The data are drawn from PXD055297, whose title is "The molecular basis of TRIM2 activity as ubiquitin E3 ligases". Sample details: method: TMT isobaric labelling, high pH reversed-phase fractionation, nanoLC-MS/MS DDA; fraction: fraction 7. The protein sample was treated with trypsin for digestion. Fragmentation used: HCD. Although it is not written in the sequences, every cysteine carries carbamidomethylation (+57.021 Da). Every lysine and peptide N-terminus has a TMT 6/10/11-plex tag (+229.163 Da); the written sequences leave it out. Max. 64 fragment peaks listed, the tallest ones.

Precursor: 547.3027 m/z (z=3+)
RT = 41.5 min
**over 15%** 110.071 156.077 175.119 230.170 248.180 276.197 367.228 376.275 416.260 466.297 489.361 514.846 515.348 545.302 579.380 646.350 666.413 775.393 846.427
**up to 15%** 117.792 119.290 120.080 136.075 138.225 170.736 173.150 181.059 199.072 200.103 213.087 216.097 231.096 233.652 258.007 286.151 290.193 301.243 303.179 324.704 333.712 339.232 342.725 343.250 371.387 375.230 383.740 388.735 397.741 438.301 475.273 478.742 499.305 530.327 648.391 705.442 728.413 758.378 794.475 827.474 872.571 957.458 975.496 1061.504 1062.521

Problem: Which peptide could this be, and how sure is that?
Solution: {"HVISQAETELQR": "firm"}

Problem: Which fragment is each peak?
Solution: {"110.071": "imm. H", "175.119": "y1", "200.103": "int QA", "213.087": "int ET-H2O", "216.097": "int SQ", "230.170": "whole tag", "231.096": "int ET", "233.652": "b2++", "286.151": "y2-NH3", "290.193": "b3++", "303.179": "y2", "324.704": "b4-H2O++", "333.712": "b4++", "339.232": "a1", "367.228": "b1", "388.735": "b5-H2O++", "397.741": "b5++", "416.260": "y3", "438.301": "a2", "466.297": "b2", "478.742": "y8-H2O++", "545.302": "y4", "579.380": "b3", "646.350": "y5", "666.413": "b4", "775.393": "y6", "794.475": "b5", "846.427": "y7", "957.458": "y8-NH3"}